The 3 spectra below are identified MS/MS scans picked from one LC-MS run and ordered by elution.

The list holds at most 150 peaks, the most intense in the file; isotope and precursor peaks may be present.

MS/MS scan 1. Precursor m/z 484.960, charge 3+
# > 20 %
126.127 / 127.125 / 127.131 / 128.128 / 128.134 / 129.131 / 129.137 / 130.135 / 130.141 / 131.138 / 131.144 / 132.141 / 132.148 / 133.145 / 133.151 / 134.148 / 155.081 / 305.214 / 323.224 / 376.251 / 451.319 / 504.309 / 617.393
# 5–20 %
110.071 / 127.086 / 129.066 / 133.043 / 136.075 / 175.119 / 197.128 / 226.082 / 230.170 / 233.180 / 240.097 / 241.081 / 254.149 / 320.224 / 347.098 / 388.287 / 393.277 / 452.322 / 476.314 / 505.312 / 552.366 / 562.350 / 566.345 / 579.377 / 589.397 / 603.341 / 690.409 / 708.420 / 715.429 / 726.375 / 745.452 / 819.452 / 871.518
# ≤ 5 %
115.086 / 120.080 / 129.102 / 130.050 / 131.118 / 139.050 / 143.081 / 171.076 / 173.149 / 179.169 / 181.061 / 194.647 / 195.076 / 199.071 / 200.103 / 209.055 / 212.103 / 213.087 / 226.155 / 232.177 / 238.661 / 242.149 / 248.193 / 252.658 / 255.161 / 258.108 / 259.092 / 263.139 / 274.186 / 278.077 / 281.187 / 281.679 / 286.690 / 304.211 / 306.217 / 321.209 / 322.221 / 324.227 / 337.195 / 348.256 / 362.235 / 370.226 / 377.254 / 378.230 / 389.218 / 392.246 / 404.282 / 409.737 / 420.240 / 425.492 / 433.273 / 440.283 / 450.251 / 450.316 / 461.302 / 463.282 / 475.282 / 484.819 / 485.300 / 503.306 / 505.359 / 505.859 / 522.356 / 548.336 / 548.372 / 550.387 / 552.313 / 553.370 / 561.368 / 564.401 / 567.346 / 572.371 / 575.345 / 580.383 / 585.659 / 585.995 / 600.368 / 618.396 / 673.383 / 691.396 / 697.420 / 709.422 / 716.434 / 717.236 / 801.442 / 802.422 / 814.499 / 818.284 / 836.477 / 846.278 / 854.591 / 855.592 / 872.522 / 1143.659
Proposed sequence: [TMTpro]-AQIQEQK[TMTpro] [near certain, 99%]
Modifications: a TMTpro tag on the N-terminus and a TMTpro tag on K7
Annotation: tag reporter = 126.127 | tag reporter = 127.125 | tag reporter = 127.131 | tag reporter = 128.128 | tag reporter = 128.134 | tag reporter = 129.131 | tag reporter = 129.137 | tag reporter = 130.135 | tag reporter = 130.141 | tag reporter = 131.138 | tag reporter = 131.144 | tag reporter = 132.141 | tag reporter = 132.148 | tag reporter = 133.145 | tag reporter = 133.151 | tag reporter = 134.148 | internal QE-H2O = 240.097 | internal QI = 242.149 | internal QE = 258.108 | y2-NH3++ = 281.679 | cleaved tag = 305.214 | cleaved tag 13C = 306.217 | a1 = 348.256 | b1 = 376.251 | b1 13C = 377.254 | y4-H2O++ = 409.737 | y1 = 451.319 | y1 13C = 452.322 | y5++ = 475.282 | a2 = 476.314 | b2 = 504.309 | b2 13C = 505.312 | y2-H2O = 561.368 | y2-NH3 = 562.350 | y2 = 579.377 | y2 13C = 580.383 | a3 = 589.397 | b3-NH3 = 600.368 | b3 = 617.393 | b3 13C = 618.396 | y3-H2O = 690.409 | y3-NH3 = 691.396 | y3 = 708.420 | y3 13C = 709.422 | b4 = 745.452 | y4-NH3 = 819.452 | y4 = 836.477

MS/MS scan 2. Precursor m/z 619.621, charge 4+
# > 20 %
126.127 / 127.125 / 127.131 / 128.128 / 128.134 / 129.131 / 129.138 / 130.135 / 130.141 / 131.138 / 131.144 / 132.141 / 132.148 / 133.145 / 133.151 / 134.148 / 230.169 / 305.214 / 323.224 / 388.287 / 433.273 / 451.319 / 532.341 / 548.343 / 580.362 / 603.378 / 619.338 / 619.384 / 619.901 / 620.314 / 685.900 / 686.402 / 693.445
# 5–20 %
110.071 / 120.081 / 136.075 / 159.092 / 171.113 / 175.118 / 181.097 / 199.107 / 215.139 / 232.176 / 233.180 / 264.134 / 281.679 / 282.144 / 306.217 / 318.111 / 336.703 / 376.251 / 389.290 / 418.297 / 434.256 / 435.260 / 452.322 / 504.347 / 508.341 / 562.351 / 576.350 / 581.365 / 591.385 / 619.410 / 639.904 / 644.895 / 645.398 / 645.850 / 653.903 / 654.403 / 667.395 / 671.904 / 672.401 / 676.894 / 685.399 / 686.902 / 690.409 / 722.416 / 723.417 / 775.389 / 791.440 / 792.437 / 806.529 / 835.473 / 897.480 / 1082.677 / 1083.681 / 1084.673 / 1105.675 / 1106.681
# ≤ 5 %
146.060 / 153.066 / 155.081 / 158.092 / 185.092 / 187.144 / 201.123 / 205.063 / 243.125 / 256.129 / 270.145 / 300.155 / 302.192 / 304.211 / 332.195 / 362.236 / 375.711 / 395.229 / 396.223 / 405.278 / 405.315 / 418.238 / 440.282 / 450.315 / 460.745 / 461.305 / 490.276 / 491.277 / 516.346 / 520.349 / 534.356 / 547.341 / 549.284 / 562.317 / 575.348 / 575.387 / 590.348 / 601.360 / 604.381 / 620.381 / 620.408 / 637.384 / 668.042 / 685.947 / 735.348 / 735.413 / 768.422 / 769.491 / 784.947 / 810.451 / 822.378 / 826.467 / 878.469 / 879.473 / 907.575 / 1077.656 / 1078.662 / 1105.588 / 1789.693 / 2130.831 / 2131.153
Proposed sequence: [TMTpro]-QVASM[Oxidation]TK[TMTpro]PTTIIEK[TMTpro] [near certain, 99%]
Modifications: a TMTpro tag on the N-terminus, oxidation on M5, a TMTpro tag on K7 and a TMTpro tag on K14
Annotation: tag reporter = 126.127 | tag reporter = 127.125 | tag reporter = 127.131 | tag reporter = 128.128 | tag reporter = 128.134 | tag reporter = 129.131 | tag reporter = 129.138 | tag reporter = 130.135 | tag reporter = 130.141 | tag reporter = 131.138 | tag reporter = 131.144 | tag reporter = 132.141 | tag reporter = 132.148 | tag reporter = 133.145 | tag reporter = 133.151 | tag reporter = 134.148 | y2-H2O++ = 281.679 | internal PTT-H2O = 282.144 | internal PTT = 300.155 | cleaved tag = 305.214 | cleaved tag 13C = 306.217 | a1 = 405.278 | b1 = 433.273 | y1 = 451.319 | y1 13C = 452.322 | a2 = 504.347 | b2 = 532.341 | y2-H2O = 562.351 | a3 = 575.387 | y2 = 580.362 | y2 13C = 581.365 | b3 = 603.378 | b3 13C = 604.381 | b4-H2O = 672.401 | b7-H2O++ = 676.894 | b7++ = 685.900 | b7++ 13C = 686.402 | b7++ 13C2 = 686.902 | b4 = 690.409 | y3 = 693.445 | internal SM[Oxidation]TK[TMTpro] = 768.422 | y8++ = 769.491 | b9++ = 784.947 | y4 = 806.529 | b10-H2O++ = 826.467 | b10++ = 835.473 | y5 = 907.575 | y7 = 1105.675 | y7 13C = 1106.681

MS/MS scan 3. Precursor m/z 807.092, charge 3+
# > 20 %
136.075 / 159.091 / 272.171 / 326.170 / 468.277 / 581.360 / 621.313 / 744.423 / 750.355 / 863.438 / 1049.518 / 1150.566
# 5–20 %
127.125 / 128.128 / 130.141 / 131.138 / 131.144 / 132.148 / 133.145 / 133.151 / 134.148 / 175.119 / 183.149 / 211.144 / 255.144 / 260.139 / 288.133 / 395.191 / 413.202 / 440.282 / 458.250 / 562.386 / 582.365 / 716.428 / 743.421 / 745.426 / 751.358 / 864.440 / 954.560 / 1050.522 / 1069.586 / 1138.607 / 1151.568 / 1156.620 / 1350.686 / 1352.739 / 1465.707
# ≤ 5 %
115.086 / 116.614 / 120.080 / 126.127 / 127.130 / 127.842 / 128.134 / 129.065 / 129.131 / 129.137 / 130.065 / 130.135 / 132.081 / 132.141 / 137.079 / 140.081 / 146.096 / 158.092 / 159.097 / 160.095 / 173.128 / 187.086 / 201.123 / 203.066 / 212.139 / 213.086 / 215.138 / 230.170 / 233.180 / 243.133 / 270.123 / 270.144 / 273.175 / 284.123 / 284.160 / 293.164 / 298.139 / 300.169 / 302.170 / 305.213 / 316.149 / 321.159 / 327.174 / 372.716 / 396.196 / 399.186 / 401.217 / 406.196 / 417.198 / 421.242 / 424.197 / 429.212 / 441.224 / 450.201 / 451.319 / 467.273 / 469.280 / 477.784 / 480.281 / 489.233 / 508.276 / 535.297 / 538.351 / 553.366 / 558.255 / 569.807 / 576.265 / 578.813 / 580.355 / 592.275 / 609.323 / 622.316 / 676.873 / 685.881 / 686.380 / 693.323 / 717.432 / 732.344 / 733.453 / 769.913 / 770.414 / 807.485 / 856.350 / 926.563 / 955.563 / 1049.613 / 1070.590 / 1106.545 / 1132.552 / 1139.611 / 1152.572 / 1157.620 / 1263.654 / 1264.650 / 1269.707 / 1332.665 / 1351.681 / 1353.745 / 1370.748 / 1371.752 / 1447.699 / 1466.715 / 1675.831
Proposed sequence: [TMTpro]-YIYPLDSLTWIEYWPR [near certain, 99%]
Modifications: a TMTpro tag on the N-terminus
Annotation: tag reporter = 126.127 | tag reporter = 127.125 | tag reporter = 127.130 | tag reporter = 128.128 | tag reporter = 128.134 | tag reporter = 129.131 | tag reporter = 129.137 | tag reporter = 130.135 | tag reporter = 130.141 | tag reporter = 131.138 | tag reporter = 131.144 | tag reporter = 132.141 | tag reporter = 132.148 | tag reporter = 133.145 | tag reporter = 133.151 | tag reporter = 134.148 | Y immonium = 136.075 | Y immonium 13C = 137.079 | y1-NH3 = 158.092 | W immonium = 159.091 | W immonium 13C = 160.095 | internal SL-CO = 173.128 | y1 = 175.119 | internal PL-CO = 183.149 | internal SL = 201.123 | internal DS = 203.066 | internal PL = 211.144 | internal LT = 215.138 | internal IE = 243.133 | y2-NH3 = 255.144 | internal TW-CO = 260.139 | internal TW-H2O = 270.123 | y2 = 272.171 | y2 13C = 273.175 | internal SLT-H2O = 284.160 | internal TW = 288.133 | internal LDS-H2O = 298.139 | internal WI = 300.169 | internal SLT = 302.170 | cleaved tag = 305.213 | internal LDS = 316.149 | internal PLD = 326.170 | internal PLD 13C = 327.174 | internal LTW = 401.217 | internal IEY = 406.196 | internal PLDS = 413.202 | internal DSLT = 417.198 | internal WIE = 429.212 | a1 = 440.282 | y3-NH3 = 441.224 | y3 = 458.250 | b1 = 468.277 | b1 13C = 469.280 | internal YPLD = 489.233 | a2 = 553.366 | b2 = 581.360 | b2 13C = 582.365 | internal WIEY = 592.275 | y4 = 621.313 | y4 13C = 622.316 | a3 = 716.428 | a3 13C = 717.432 | y5-H2O = 732.344 | b3 = 744.423 | b3 13C = 745.426 | y5 = 750.355 | y5 13C = 751.358 | y6 = 863.438 | y6 13C = 864.440 | a5 = 926.563 | b5 = 954.560 | b5 13C = 955.563 | y7 = 1049.518 | y7 13C = 1050.522 | b6 = 1069.586 | b6 13C = 1070.590 | y8-H2O = 1132.552 | b7-H2O = 1138.607 | b7-H2O 13C = 1139.611 | y8 = 1150.566 | y8 13C = 1151.568 | y8 13C2 = 1152.572 | b7 = 1156.620 | b7 13C = 1157.620 | y9 = 1263.654 | y9 13C = 1264.650 | b8 = 1269.707 | y10-H2O = 1332.665 | y10 = 1350.686 | y10 13C = 1351.681 | b9-H2O = 1352.739 | b9-H2O 13C = 1353.745 | b9 = 1370.748 | b9 13C = 1371.752 | y11-H2O = 1447.699 | y11 = 1465.707 | y11 13C = 1466.715 | y13 = 1675.831

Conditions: The sample was taken from Homo sapiens. Digestion enzyme: trypsin. Spectra were acquired by HCD fragmentation; the instrument was Orbitrap Exploris 480.